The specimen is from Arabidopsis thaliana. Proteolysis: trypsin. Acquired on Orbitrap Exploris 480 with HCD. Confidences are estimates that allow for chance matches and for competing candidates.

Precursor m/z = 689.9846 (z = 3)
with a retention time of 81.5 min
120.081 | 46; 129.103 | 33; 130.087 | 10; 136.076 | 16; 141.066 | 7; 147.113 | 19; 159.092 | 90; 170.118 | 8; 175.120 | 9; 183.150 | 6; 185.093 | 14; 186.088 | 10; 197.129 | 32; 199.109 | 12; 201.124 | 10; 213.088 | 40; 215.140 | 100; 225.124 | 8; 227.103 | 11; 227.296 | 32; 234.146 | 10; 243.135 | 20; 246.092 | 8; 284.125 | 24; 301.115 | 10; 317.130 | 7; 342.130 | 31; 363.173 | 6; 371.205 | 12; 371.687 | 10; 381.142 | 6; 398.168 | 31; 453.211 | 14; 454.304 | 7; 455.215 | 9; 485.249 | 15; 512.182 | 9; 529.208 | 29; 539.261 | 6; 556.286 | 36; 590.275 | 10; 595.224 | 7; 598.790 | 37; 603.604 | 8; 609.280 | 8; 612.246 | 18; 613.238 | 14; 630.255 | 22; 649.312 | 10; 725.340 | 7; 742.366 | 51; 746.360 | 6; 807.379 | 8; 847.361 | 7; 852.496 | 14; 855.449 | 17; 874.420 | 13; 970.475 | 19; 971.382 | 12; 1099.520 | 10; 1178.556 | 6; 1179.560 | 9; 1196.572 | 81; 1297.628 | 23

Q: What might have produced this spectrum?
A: ELPDANMTPEDLWANHSK
Estimated confidence: near certain, 99%
Lower-ranked matches: none close

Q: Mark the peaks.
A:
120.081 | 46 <n/a>; 129.103 | 33 <y1-H2O>; 130.087 | 10 <y1-NH3>; 136.076 | 16 <n/a>; 141.066 | 7 <n/a>; 147.113 | 19 <y1>; 159.092 | 90 <imm(W)>; 170.118 | 8 <n/a>; 175.120 | 9 <n/a>; 183.150 | 6 <n/a>; 185.093 | 14 <int. PD-CO>; 186.088 | 10 <int. AN>; 197.129 | 32 <n/a>; 199.109 | 12 <int. TP>; 201.124 | 10 <n/a>; 213.088 | 40 <int. PD>; 215.140 | 100 <a2>; 225.124 | 8 <b2-H2O>; 227.103 | 11 <int. PE>; 227.296 | 32 <n/a>; 234.146 | 10 <y2>; 243.135 | 20 <b2>; 246.092 | 8 <int. NM>; 284.125 | 24 <int. PDA>; 301.115 | 10 <int. DAN>; 317.130 | 7 <int. ANM>; 342.130 | 31 <int. PED>; 363.173 | 6 <y6-NH3++>; 371.205 | 12 <y3>; 371.687 | 10 <y6++>; 381.142 | 6 <n/a>; 398.168 | 31 <int. PDAN>; 453.211 | 14 <n/a>; 454.304 | 7 <n/a>; 455.215 | 9 <b4>; 485.249 | 15 <y4>; 512.182 | 9 <n/a>; 529.208 | 29 <int. PDANM>; 539.261 | 6 <y5-NH3>; 556.286 | 36 <y5>; 590.275 | 10 <y10-NH3++>; 595.224 | 7 <n/a>; 598.790 | 37 <y10++>; 603.604 | 8 <n/a>; 609.280 | 8 <y16+++>; 612.246 | 18 <n/a>; 613.238 | 14 <n/a>; 630.255 | 22 <int. PDANMT>; 649.312 | 10 <y11++>; 725.340 | 7 <y6-NH3>; 742.366 | 51 <y6>; 746.360 | 6 <n/a>; 807.379 | 8 <y14++>; 847.361 | 7 <n/a>; 852.496 | 14 <n/a>; 855.449 | 17 <y7>; 874.420 | 13 <n/a>; 970.475 | 19 <y8>; 971.382 | 12 <n/a>; 1099.520 | 10 <y9>; 1178.556 | 6 <y10-H2O>; 1179.560 | 9 <y10-H2O M+1>; 1196.572 | 81 <y10>; 1297.628 | 23 <y11>